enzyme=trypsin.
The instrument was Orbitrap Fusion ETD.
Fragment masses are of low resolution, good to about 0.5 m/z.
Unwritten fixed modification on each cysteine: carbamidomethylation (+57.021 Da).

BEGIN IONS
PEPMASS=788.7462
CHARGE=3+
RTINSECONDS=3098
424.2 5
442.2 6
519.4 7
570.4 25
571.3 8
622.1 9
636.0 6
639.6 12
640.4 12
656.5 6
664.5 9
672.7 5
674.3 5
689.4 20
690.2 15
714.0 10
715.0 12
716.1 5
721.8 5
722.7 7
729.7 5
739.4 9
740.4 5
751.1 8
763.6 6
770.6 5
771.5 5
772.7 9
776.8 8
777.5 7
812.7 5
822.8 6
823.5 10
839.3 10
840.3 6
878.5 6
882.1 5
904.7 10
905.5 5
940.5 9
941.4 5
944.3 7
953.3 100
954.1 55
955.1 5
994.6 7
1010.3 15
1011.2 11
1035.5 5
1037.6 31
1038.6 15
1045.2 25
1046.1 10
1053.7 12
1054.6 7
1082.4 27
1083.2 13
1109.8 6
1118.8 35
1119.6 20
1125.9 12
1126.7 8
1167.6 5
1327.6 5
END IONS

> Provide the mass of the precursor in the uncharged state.
The expression (m/z − 1.00728) × 3 evaluates to 2363.217 Da.

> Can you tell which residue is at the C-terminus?
K (lysine).

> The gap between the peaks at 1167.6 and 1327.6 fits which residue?
Gap: 160.0 | Match: cysteine (C) with carbamidomethylation | Residue mass: 160.0

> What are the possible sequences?
KFTTMMVTLNCPELQPPTKK - 0.99

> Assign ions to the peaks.
1118.8 (y19 2+); 1037.6 (y9); 1045.2 (y18 2+); 570.4 (y5); 1038.6 (y9 iso1); 1053.7 (b9); 839.3 (b7); 940.5 (y8 or b8); 664.5 (b11 2+); 571.3 (y5 iso1); 944.3 (y16 2+); 994.6 (y17 2+); 1054.6 (b9 iso1); 519.4 (y9 2+); 878.5 (y15 2+); 656.5 (y11 2+); 763.6 (y13 2+); 840.3 (b7 iso1); 1167.6 (b10); 1327.6 (b11); 1035.5 (b9-H2O)

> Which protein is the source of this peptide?
Gremlin-1 (Grem1, O70326), residues 148 to 167.